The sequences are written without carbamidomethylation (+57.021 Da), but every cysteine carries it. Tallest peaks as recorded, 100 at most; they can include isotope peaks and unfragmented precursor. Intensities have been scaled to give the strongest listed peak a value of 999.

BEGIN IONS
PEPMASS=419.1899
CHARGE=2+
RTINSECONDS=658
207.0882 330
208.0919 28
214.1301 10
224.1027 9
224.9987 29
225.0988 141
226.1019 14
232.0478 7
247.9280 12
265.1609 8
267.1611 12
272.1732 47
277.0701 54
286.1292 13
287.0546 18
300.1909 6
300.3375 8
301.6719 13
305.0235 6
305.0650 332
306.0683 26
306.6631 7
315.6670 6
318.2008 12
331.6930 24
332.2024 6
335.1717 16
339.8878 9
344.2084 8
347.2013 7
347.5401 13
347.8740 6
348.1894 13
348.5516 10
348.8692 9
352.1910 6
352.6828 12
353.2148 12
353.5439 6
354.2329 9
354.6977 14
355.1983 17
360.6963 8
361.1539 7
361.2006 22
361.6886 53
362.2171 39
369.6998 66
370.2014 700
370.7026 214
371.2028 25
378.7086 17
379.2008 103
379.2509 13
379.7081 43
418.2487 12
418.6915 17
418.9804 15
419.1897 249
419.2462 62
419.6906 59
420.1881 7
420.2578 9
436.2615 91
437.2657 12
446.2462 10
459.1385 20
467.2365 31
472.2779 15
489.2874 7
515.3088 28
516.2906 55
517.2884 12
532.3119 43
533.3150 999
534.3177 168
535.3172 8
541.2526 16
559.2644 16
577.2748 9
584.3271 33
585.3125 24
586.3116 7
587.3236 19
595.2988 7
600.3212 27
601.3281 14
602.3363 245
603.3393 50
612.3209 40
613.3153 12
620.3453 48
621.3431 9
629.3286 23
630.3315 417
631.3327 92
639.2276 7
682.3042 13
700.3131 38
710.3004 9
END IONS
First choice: HS[Phospho]PGPTR[Label:13C(6)], probability 0.99
Elemental formula: C25[13C]6H51N12O13P
Mass error: +1.8 ppm
Intensity explained: 67%
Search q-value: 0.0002
Measured neutral mass: 836.365 Da
Stretches of unproven order: P5-R7
Matched peaks: 207.0882 -> b2-H3PO4+; 208.0919 -> b2-H3PO4+ M+1; 265.1609 -> y2-NH3+; 267.1611 -> y5++; 277.0701 -> a2+; 287.0546 -> b2-H2O+; 301.6719 -> y6-H3PO4++; 305.0650 -> b2+; 306.0683 -> b2+ M+1; 362.2171 -> y3-NH3+; 370.2014 -> precursor-H3PO4++; 370.7026 -> precursor-H3PO4++ M+1; 371.2028 -> precursor-H3PO4++ M+2; 418.2487 -> y4-H2O+; 419.1897 -> precursor++; 419.6906 -> precursor++ M+1; 420.1881 -> precursor++ M+2; 436.2615 -> y4+; 437.2657 -> y4+ M+1; 459.1385 -> b4+; 515.3088 -> y5-H2O+; 516.2906 -> y5-NH3+; 533.3150 -> y5+; 534.3177 -> y5+ M+1; 535.3172 -> y5+ M+2; 559.2644 -> b6-H3PO4+; 602.3363 -> y6-H3PO4+; 603.3393 -> y6-H3PO4+ M+1; 639.2276 -> b6-H2O+; 682.3042 -> y6-H2O+; 700.3131 -> y6+

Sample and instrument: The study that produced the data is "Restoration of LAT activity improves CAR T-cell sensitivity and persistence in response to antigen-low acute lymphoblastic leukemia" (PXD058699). The sample was prepared from Homo sapiens. Protease for the digest: trypsin. For these measurements the instrument was Q Exactive HF-X and fragmentation was done by HCD.